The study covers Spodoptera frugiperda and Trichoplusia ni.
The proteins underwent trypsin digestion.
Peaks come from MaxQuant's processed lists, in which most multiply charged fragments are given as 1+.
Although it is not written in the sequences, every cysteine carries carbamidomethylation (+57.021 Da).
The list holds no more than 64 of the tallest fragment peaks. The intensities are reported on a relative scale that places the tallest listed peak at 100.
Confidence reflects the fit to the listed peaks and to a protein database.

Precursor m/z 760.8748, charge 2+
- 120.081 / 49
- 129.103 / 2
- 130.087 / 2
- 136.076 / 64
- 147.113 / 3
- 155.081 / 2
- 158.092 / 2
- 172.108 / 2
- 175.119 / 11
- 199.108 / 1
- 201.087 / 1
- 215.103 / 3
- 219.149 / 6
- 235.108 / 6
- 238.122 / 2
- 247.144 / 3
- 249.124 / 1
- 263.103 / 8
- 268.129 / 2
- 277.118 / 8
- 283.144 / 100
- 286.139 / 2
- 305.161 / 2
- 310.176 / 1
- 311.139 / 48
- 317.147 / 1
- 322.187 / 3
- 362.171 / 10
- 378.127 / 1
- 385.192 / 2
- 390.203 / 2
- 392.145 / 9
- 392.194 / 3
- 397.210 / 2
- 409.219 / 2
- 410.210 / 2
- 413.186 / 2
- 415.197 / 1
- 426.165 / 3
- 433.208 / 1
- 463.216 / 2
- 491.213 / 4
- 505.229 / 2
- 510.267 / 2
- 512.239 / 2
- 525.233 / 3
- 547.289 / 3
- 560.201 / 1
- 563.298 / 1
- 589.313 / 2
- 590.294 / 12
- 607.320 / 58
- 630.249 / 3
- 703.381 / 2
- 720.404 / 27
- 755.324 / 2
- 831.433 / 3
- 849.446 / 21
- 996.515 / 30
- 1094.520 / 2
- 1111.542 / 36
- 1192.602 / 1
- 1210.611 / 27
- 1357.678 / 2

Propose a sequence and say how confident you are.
{"YFVDFEIPTSFR": "high, 99%"}

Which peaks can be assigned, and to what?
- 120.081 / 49 imm(F)
- 129.103 / 2 none
- 130.087 / 2 none
- 136.076 / 64 imm(Y)
- 147.113 / 3 none
- 155.081 / 2 none
- 158.092 / 2 y1-NH3
- 172.108 / 2 none
- 175.119 / 11 y1
- 199.108 / 1 internal PT
- 201.087 / 1 none
- 215.103 / 3 internal VD
- 219.149 / 6 internal FV-CO
- 235.108 / 6 internal SF
- 238.122 / 2 none
- 247.144 / 3 internal FV
- 249.124 / 1 internal FE-CO
- 263.103 / 8 internal DF
- 268.129 / 2 internal PTS-H2O
- 277.118 / 8 internal FE
- 283.144 / 100 a2
- 286.139 / 2 internal PTS
- 305.161 / 2 y2-NH3
- 310.176 / 1 none
- 311.139 / 48 b2
- 317.147 / 1 none
- 322.187 / 3 y2
- 362.171 / 10 internal FVD
- 378.127 / 1 none
- 385.192 / 2 none
- 390.203 / 2 internal FEI
- 392.145 / 9 internal DFE
- 392.194 / 3 b3-H2O
- 397.210 / 2 none
- 409.219 / 2 y3
- 410.210 / 2 b3
- 413.186 / 2 none
- 415.197 / 1 none
- 426.165 / 3 none
- 433.208 / 1 internal PTSF
- 463.216 / 2 none
- 491.213 / 4 internal VDFE
- 505.229 / 2 internal DFEI
- 510.267 / 2 y4
- 512.239 / 2 none
- 525.233 / 3 b4
- 547.289 / 3 none
- 560.201 / 1 none
- 563.298 / 1 none
- 589.313 / 2 y5-H2O
- 590.294 / 12 y5-NH3
- 607.320 / 58 y5
- 630.249 / 3 none
- 703.381 / 2 y6-NH3
- 720.404 / 27 y6
- 755.324 / 2 none
- 831.433 / 3 y7-H2O
- 849.446 / 21 y7
- 996.515 / 30 y8
- 1094.520 / 2 b9-H2O
- 1111.542 / 36 y9
- 1192.602 / 1 y10-H2O
- 1210.611 / 27 y10
- 1357.678 / 2 y11